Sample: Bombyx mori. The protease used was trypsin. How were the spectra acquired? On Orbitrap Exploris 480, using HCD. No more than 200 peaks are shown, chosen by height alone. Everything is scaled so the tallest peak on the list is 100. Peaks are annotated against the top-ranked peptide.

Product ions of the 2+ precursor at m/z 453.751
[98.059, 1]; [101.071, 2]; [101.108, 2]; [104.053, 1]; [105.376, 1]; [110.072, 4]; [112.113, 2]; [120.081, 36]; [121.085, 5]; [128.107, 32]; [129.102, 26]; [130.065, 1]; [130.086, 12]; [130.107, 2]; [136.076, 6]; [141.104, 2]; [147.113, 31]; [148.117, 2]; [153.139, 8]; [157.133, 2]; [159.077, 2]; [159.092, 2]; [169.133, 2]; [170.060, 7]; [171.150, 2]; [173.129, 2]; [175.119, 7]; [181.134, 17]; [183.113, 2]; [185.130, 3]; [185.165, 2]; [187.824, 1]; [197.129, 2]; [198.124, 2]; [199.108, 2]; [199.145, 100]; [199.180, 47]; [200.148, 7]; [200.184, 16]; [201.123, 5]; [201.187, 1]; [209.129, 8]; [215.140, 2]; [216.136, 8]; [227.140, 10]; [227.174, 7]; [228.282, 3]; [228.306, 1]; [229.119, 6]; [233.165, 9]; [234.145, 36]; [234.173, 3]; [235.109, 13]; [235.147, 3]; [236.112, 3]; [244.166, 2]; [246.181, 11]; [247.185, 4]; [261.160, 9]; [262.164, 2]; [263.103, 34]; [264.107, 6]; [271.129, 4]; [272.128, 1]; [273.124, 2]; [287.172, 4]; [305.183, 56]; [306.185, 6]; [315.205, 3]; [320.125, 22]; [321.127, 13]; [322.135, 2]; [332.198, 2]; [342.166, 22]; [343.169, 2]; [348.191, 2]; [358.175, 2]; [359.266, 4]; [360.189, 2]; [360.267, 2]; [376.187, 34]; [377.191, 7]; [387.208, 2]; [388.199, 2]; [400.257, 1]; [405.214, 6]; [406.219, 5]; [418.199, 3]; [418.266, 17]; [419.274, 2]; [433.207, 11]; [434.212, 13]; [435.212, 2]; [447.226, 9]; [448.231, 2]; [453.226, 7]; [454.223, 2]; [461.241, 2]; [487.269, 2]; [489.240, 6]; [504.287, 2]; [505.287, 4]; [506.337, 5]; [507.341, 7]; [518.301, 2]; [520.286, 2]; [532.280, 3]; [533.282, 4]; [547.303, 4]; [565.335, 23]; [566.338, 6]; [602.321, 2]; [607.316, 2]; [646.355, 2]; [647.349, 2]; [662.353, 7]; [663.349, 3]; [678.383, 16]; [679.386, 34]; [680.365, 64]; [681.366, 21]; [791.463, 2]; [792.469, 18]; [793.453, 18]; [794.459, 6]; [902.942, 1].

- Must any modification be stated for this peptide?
  Yes (acetylation on the N-terminus).

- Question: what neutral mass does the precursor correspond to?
  Using (m/z − 1.00728) × 2, the mass is 905.487 Da.

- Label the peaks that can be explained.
  y1 +K 147.113; y2 +S 234.145; y3 +A 305.183; y4 +I 418.266; y5 +F 565.335; y6 +D 680.365; y7 +L 793.453; b2 +[+42.0106]-AL 227.140; b3 +D 342.166; b4 +F 489.240; b5 +I 602.321; y1-H2O 129.102; y1-NH3 130.086; y2-H2O 216.136; y3-H2O 287.172; y4-H2O 400.257; y4-NH3++ 201.123; y6-H2O 662.353; b2-H2O 209.129; a2 199.145; a4 461.241; IA-CO internal 157.133; AS internal 159.077; IA internal 185.130; LD internal 229.119; FI-CO internal 233.165; DF-CO internal 235.109; FI internal 261.160; DF internal 263.103; FIA internal 332.198; LDF internal 376.187; DFIA internal 447.226; Imm-K 101.108; Imm-F 120.081; Imm-F iso1 121.085; y1-H2O iso1 130.107; y1 iso1 148.117; a2 iso1 200.148; y2 iso1 235.147; DF-CO internal iso1 236.112; FI internal iso1 262.164; DF internal iso1 264.107; y3 iso1 306.185; b3 iso1 343.169; LDF internal iso1 377.191; DFIA internal iso1 448.231; y5 iso1 566.338; y6 iso1 681.366; y7 iso1 794.459

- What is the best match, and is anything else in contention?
  1) [+42.0106]-ALDFIASK | 90%

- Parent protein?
  Alpha-actinin, sarcomeric (A0A8R2HQU5), residues 103 to 110; it is shared, with other genes numbering 2.

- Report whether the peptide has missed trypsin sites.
  Zero missed sites.

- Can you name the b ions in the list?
  b2, b3, b4 and b5.